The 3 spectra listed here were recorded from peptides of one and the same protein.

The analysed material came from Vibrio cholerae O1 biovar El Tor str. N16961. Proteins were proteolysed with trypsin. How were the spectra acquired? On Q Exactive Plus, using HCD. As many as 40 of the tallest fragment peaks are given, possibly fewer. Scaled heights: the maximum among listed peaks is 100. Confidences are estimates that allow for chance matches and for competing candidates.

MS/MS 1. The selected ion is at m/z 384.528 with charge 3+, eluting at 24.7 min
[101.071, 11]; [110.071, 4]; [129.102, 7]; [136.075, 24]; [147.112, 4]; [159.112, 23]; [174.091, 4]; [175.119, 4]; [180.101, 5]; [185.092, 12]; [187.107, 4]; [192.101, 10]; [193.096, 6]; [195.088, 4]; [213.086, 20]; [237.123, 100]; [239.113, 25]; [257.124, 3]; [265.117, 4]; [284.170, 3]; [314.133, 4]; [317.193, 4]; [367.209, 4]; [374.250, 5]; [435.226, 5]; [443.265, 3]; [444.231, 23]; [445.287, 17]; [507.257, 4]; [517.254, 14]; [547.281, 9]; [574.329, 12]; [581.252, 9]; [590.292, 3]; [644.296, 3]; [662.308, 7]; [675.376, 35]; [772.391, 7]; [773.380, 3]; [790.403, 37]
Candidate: TYPDTEAARK
Confidence: 99%
Fragment annotation:
[101.071, 11] "?"; [110.071, 4] "?"; [129.102, 7] "y1-H2O"; [136.075, 24] "imm. Y"; [147.112, 4] "y1"; [159.112, 23] "?"; [174.091, 4] "?"; [175.119, 4] "?"; [180.101, 5] "?"; [185.092, 12] "internal PD-CO"; [187.107, 4] "?"; [192.101, 10] "?"; [193.096, 6] "?"; [195.088, 4] "?"; [213.086, 20] "internal PD"; [237.123, 100] "a2"; [239.113, 25] "?"; [257.124, 3] "?"; [265.117, 4] "b2"; [284.170, 3] "?"; [314.133, 4] "internal PDT"; [317.193, 4] "?"; [367.209, 4] "?"; [374.250, 5] "y3"; [435.226, 5] "y8-H2O^2"; [443.265, 3] "?"; [444.231, 23] "y8^2"; [445.287, 17] "y4"; [507.257, 4] "?"; [517.254, 14] "y9-NH3^2"; [547.281, 9] "?"; [574.329, 12] "y5"; [581.252, 9] "?"; [590.292, 3] "?"; [644.296, 3] "?"; [662.308, 7] "?"; [675.376, 35] "y6"; [772.391, 7] "y7-H2O"; [773.380, 3] "y7-NH3"; [790.403, 37] "y7"

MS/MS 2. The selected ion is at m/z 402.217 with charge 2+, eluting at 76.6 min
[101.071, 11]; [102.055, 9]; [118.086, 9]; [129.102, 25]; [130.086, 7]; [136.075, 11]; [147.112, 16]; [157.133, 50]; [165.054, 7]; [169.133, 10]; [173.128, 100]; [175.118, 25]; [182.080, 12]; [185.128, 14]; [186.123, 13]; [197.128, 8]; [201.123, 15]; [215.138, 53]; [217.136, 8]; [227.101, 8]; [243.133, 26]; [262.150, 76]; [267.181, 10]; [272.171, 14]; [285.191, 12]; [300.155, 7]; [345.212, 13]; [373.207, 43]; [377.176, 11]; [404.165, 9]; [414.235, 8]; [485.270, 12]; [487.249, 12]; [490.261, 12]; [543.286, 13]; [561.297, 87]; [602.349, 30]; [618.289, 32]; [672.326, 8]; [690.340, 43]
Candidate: LEALDSR
Confidence: 99%
Fragment annotation:
[101.071, 11] "?"; [102.055, 9] "imm. E"; [118.086, 9] "?"; [129.102, 25] "?"; [130.086, 7] "?"; [136.075, 11] "?"; [147.112, 16] "?"; [157.133, 50] "?"; [165.054, 7] "?"; [169.133, 10] "?"; [173.128, 100] "?"; [175.118, 25] "y1"; [182.080, 12] "?"; [185.128, 14] "?"; [186.123, 13] "?"; [197.128, 8] "?"; [201.123, 15] "?"; [215.138, 53] "a2"; [217.136, 8] "?"; [227.101, 8] "?"; [243.133, 26] "b2"; [262.150, 76] "y2"; [267.181, 10] "?"; [272.171, 14] "?"; [285.191, 12] "?"; [300.155, 7] "internal ALD"; [345.212, 13] "?"; [373.207, 43] "?"; [377.176, 11] "y3"; [404.165, 9] "?"; [414.235, 8] "?"; [485.270, 12] "?"; [487.249, 12] "?"; [490.261, 12] "y4"; [543.286, 13] "y5-H2O"; [561.297, 87] "y5"; [602.349, 30] "?"; [618.289, 32] "?"; [672.326, 8] "y6-H2O"; [690.340, 43] "y6"

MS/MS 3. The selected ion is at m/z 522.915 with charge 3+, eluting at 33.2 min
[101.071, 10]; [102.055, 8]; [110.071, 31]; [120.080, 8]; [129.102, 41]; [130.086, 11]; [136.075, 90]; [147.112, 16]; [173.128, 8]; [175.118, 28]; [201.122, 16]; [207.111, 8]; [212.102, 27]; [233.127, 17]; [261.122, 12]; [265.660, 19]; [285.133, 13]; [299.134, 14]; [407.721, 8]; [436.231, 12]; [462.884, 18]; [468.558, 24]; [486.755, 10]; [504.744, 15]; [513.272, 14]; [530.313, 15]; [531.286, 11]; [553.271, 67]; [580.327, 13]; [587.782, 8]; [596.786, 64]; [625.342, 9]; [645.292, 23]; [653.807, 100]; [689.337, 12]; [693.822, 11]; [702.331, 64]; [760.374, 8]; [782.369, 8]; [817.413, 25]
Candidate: YPNSPYAEDAQRR
Confidence: 99%
Fragment annotation:
[101.071, 10] "imm. Q"; [102.055, 8] "imm. E"; [110.071, 31] "?"; [120.080, 8] "?"; [129.102, 41] "?"; [130.086, 11] "?"; [136.075, 90] "imm. Y"; [147.112, 16] "?"; [173.128, 8] "?"; [175.118, 28] "y1"; [201.122, 16] "?"; [207.111, 8] "?"; [212.102, 27] "internal PN"; [233.127, 17] "a2"; [261.122, 12] "b2"; [265.660, 19] "y4^2"; [285.133, 13] "?"; [299.134, 14] "internal PNS"; [407.721, 8] "?"; [436.231, 12] "?"; [462.884, 18] "?"; [468.558, 24] "y12^3"; [486.755, 10] "?"; [504.744, 15] "y8^2"; [513.272, 14] "?"; [530.313, 15] "y4"; [531.286, 11] "?"; [553.271, 67] "y9^2"; [580.327, 13] "?"; [587.782, 8] "y10-H2O^2"; [596.786, 64] "y10^2"; [625.342, 9] "?"; [645.292, 23] "y11-NH3^2"; [653.807, 100] "y11^2"; [689.337, 12] "?"; [693.822, 11] "y12-NH3^2"; [702.331, 64] "y12^2"; [760.374, 8] "?"; [782.369, 8] "?"; [817.413, 25] "?"

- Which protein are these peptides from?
  Outer membrane protein assembly factor BamD (bamD, Q9KU21).

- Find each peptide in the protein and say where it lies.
  LEALDSR (53-59), YPNSPYAEDAQRR (152-164), TYPDTEAARK (202-211).

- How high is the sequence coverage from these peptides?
  Sequence coverage: 30/241 residues, 12%.